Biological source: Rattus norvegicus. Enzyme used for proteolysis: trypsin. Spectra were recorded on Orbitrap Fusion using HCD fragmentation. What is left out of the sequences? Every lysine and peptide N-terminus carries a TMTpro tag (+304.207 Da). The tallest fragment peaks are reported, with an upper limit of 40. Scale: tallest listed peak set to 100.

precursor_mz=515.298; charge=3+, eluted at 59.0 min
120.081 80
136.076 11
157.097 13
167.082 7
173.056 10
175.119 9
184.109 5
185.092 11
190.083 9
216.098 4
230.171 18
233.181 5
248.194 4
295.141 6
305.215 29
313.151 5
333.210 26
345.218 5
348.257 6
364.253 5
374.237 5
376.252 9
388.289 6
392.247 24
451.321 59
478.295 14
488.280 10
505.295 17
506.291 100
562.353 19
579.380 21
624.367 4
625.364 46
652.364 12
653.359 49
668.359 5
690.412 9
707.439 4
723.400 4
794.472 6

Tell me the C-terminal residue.
Lysine, i.e. K.

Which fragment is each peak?
451.321 = y1 +K, 579.380 = y2 +Q, 707.439 = y3 +Q, 794.472 = y4 +S, 392.247 = b1 +S, 506.291 = b2 +N, 653.359 = b3 +F, 562.353 = y2-17, 690.412 = y3-17, 488.280 = b2-18, 364.253 = a1, 478.295 = a2, 625.364 = a3, 157.097 = PS-28 internal, 167.082 = PS-18 internal, 185.092 = PS internal, 216.098 = SQ internal, 295.141 = PSQ-18 internal, 313.151 = PSQ internal, 120.081 = immonium F, 305.215 = cleaved tag

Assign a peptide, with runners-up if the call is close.
#1 SNFPSQQK: confident

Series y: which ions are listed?
y1, y2, y3 and y4.

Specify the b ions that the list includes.
b1, b2 and b3.